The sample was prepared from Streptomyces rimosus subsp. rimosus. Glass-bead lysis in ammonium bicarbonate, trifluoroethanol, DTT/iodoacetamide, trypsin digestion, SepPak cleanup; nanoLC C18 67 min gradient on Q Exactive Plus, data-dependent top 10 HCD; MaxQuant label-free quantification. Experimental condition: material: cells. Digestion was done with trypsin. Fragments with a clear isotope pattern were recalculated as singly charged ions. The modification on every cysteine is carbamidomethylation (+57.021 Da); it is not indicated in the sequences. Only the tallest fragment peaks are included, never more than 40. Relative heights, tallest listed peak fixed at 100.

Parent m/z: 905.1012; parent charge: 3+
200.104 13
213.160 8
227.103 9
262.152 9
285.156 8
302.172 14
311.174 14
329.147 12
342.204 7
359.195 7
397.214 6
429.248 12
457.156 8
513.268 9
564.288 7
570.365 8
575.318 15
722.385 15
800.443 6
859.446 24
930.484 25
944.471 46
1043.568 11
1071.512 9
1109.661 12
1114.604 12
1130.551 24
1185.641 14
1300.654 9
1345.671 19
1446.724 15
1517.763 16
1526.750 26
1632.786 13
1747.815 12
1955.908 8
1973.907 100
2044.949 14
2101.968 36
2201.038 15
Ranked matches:
- AIAQEVGAPEDDATCAALAHFALESR (prob. 99%)
Elemental formula: C115H181N33O41S | Mass error: +0.2 ppm | Source protein: HTH-type transcriptional regulator RutR (rutR4, A0ABY3ZAP4) | Species: Streptomyces rimosus | Order not shown by the fragments: A1-E5, P9-E10, A22-E24, S25-R26
Fragment assignments: 1973.907 [y18] | 2101.968 [y20] | 930.484 [y8] | 859.446 [y7] | 1345.671 [y12] | 1517.763 [y14] | 2201.038 [y21] | 722.385 [y6] | 1446.724 [y13] | 575.318 [y5] | 1185.641 [y11] | 2044.949 [y19] | 200.104 [internal AQ] | 1632.786 [y15] | 329.147 [internal AQE] | 1114.604 [y10] | 1747.815 [y16] | 1043.568 [y9] | 262.152 [y2] | 227.103 [internal PE] | 513.268 [b5] | 457.156 [internal PEDD] | 1955.908 [y18-H2O]